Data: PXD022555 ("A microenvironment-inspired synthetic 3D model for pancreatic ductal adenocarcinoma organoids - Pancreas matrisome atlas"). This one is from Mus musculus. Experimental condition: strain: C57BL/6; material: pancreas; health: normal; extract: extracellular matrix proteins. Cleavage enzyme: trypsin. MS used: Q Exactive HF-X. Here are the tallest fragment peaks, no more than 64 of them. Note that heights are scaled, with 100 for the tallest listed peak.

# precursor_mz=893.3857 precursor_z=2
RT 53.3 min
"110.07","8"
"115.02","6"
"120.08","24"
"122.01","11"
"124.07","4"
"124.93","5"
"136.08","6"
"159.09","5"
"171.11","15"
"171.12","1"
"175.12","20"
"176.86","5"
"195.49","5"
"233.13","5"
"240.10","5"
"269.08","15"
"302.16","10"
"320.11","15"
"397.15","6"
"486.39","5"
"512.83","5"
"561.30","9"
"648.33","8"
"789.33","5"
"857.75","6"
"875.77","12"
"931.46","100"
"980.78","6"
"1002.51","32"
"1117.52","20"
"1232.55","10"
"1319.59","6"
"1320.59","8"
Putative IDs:
- LGC[Methylthio]FSDDAPWSGTLDR, firm
Modifications: methylthio (MMTS) blocking on C3 | Explained intensity: 68% | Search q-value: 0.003 | Precursor neutral mass: 1784.757 Da | Order not fixed by the main ion series: L1-G2, P9-W10, G12-D15
Marked peaks:
"110.07","8" = none
"115.02","6" = none
"120.08","24" = Imm-F
"122.01","11" = none
"124.07","4" = none
"124.93","5" = none
"136.08","6" = none
"159.09","5" = Imm-W
"171.11","15" = b2
"171.12","1" = none
"175.12","20" = y1
"176.86","5" = none
"195.49","5" = none
"233.13","5" = none
"240.10","5" = none
"269.08","15" = none
"302.16","10" = none
"320.11","15" = b3
"397.15","6" = none
"486.39","5" = none
"512.83","5" = none
"561.30","9" = y5
"648.33","8" = y6
"789.33","5" = none
"857.75","6" = none
"875.77","12" = none
"931.46","100" = y8
"980.78","6" = none
"1002.51","32" = y9
"1117.52","20" = y10
"1232.55","10" = y11
"1319.59","6" = y12
"1320.59","8" = y12 13C